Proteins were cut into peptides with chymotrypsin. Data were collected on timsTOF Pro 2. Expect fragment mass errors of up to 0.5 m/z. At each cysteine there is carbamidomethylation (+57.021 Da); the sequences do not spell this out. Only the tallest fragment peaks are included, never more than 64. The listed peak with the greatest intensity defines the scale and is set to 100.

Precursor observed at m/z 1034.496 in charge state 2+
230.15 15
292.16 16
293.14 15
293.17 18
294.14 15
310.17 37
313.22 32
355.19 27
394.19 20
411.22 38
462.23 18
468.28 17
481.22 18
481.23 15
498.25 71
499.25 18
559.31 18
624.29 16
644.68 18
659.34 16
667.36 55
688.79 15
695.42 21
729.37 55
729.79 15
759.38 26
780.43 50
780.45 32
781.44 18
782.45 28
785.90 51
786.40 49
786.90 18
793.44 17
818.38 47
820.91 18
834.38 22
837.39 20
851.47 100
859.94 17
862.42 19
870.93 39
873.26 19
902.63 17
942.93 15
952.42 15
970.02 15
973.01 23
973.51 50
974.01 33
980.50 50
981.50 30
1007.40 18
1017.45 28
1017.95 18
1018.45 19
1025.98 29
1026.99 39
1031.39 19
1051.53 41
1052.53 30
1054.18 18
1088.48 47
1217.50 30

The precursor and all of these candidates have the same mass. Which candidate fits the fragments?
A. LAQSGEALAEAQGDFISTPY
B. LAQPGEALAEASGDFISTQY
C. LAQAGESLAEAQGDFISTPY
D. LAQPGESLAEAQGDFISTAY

B, which is LAQPGEALAEASGDFISTQY.

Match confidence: 0.99
Peaks accounted for:
m/z 851.47: b9
m/z 498.25: y4
m/z 667.36: b7
m/z 780.43: b8
m/z 980.50: b10
m/z 1088.48: y10
m/z 1051.53: b11
m/z 411.22: y3
m/z 310.17: y2
m/z 313.22: b3
m/z 981.50: b10 13C
m/z 1052.53: b11 13C
m/z 1217.50: y11
m/z 1017.45: y9
m/z 834.38: b9-NH3
m/z 394.19: y3-NH3
m/z 873.26: y7
m/z 481.22: y4-NH3
m/z 293.17: y2-NH3
m/z 499.25: y4 13C
m/z 292.16: y2-H2O